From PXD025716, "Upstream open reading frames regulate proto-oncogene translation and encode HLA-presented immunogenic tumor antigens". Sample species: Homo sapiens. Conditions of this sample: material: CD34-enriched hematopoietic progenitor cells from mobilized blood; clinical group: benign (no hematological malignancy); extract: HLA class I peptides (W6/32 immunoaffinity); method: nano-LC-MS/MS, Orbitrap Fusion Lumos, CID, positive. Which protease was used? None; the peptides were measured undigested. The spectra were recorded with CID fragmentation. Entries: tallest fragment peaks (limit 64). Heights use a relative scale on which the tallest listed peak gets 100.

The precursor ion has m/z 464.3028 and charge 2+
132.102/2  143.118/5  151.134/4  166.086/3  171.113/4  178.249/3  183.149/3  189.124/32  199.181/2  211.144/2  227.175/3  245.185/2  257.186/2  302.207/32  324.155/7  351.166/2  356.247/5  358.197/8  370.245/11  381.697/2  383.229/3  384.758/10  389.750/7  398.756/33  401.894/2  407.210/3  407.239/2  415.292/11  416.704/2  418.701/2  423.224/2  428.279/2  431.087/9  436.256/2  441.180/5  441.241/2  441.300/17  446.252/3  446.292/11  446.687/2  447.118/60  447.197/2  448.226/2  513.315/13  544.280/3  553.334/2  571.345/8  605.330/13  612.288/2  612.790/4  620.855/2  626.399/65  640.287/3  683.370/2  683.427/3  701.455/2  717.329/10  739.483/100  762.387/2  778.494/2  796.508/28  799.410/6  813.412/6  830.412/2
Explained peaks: y1 +L (132.10), y2 +G (189.12), y3 +I (302.21), y4 +I (415.29), b5 (513.32), b6 +I (626.40), b7 +I (739.48), b7++ (370.25), b8 +G (796.51), b8++ (398.76), y2-H2O (171.11), b8-H2O (778.49), b8-H2O++ (389.75), int(II-CO) (199.18), int(II) (227.18)
Top candidate: RATLAIIGL
Posterior probability: 65%
Competing matches: GRLSVILGL [20%]
More than one peptide fits the precursor and some of the fragments.